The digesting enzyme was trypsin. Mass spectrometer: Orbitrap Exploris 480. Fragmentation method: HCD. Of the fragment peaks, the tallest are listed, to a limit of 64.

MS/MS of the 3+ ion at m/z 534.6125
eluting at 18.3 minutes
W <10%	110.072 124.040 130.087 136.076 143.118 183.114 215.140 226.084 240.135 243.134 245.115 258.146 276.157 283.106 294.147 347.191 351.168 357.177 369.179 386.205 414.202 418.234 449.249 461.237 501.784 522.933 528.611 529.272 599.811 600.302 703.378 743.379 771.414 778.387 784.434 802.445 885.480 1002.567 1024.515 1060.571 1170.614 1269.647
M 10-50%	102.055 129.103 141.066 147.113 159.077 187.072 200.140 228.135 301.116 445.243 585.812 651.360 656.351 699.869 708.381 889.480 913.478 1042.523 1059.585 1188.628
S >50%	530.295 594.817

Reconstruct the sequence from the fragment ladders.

The precursor sits at m/z 534.6125 with charge 3+, so the neutral mass is 1600.816 Da.

y series, read from the C-terminus, starting from water plus a proton (19.018):
y1 147.113: +128.095 = K
y2 276.157: +129.044 = E
y3 347.191: +71.034 = A
y4 418.234: +71.043 = A
y6 703.378: +285.144 = a gap that fits E + R, or V + W (order open)
y7 802.445: +99.067 = V
y8 889.480: +87.035 = S
y9 1002.567: +113.087 = L/I
y10 1059.585: +57.018 = G
y11 1188.628: +129.043 = E
Remainder from the last y ion to MH+: 413.19 = a gap, not read here

b series (read from the N-terminus; start 1.007, a proton):
b? 187.072: +186.065 = a gap that fits W, or A + D, or E + G (order open)
b? 301.116: +114.044 = N
b? 414.202: +113.086 = L/I

Reading, N- to C-terminus: [gap 186.065]NLEGLSV[gap 285.144]AAEK (unresolved stretches are given as masses). L is written for L/I.

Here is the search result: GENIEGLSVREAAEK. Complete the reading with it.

Gap 186.065 -> GE (186.064)
Gap 285.144 -> RE (285.144)
Whole peptide: calculated 1600.806 Da, measured 1600.816.

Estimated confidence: firm
Ions assigned: 147.113 y1, 276.157 y2, 347.191 y3, 418.234 y4, 703.378 y6, 802.445 y7, 889.480 y8, 445.243 y8 2+, 1002.567 y9, 501.784 y9 2+, 1059.585 y10, 530.295 y10 2+, 1188.628 y11, 594.817 y11 2+, 651.360 y12 2+, 708.381 y13 2+, 187.072 b2, 301.116 b3, 414.202 b4, 129.103 y1-H2O, 130.087 y1-NH3, 258.146 y2-H2O, 784.434 y7-H2O, 1170.614 y11-H2O, 585.812 y11-H2O 2+, 699.869 y13-NH3 2+, 283.106 b3-H2O, 159.077 a2, 386.205 a4, 528.611 parent-H2O 3+, 200.140 internal NI-CO, 215.140 internal IE-CO, 228.135 internal NI, 243.134 internal IE, 357.177 internal ENI, 102.055 E immonium